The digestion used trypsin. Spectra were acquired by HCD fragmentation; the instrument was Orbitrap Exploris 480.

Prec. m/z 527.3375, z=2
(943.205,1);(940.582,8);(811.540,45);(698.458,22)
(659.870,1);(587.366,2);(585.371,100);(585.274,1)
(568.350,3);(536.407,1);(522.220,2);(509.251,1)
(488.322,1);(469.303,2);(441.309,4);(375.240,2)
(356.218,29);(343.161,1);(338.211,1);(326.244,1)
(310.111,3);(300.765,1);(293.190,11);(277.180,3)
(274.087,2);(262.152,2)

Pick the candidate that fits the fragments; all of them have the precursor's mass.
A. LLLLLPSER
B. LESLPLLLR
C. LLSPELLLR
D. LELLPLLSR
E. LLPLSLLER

Final answer: D, LELLPLLSR.

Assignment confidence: 0.99
Fragment matches:
262.152	y(2)
375.240	y(3)
488.322	y(4)
585.371	y(5)
293.190	y(5)^2
698.458	y(6)
811.540	y(7)
940.582	y(8)
356.218	b(3)
469.303	b(4)
568.350	y(5)-17
338.211	b(3)-18
441.309	a(4)